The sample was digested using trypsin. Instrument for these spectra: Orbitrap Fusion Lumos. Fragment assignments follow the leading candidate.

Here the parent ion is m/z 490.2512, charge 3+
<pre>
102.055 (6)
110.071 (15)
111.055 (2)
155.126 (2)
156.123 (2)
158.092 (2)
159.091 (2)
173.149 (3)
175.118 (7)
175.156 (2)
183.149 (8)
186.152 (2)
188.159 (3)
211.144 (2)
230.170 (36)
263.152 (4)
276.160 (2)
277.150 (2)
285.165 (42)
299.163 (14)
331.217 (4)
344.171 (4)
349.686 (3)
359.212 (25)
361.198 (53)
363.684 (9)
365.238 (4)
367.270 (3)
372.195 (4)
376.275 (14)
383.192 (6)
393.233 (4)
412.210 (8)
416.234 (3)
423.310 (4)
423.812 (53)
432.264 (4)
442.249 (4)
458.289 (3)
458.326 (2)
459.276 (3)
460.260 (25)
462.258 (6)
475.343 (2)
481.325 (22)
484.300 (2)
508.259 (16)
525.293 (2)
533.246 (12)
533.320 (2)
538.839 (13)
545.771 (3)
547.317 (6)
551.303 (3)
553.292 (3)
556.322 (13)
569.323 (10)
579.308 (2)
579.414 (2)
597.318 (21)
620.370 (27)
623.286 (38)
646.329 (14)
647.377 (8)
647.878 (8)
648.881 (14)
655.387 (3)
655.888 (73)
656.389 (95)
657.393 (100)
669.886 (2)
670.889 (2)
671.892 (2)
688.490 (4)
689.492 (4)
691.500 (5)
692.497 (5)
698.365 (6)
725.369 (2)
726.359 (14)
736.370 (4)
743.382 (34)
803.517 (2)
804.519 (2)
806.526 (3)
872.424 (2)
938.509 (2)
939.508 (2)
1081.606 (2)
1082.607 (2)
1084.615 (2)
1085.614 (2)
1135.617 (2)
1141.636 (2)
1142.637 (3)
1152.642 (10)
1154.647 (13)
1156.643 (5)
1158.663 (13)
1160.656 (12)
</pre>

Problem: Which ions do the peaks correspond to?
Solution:
immonium E 102.055
immonium H 110.071
y1-17 158.092
immonium W 159.091
y1 175.118
cleaved tag 230.170
b3^2 299.163
a1 331.217
y2-17 344.171
b1 359.212
y2 361.198
b4^2 363.684
y6^2 372.195
int. PLGD 383.192
b5^2 412.210
a2 432.264
b2-18 442.249
b2 460.260
y4 533.246
b8-18^2 545.771
a3 569.323
b3-18 579.308
b3 597.318
y5 646.329
a4 698.365
y6-18 725.369
b4 726.359
y6 743.382
y7 872.424

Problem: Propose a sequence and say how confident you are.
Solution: [+229.1629]-ETHEPLGDWR (99%)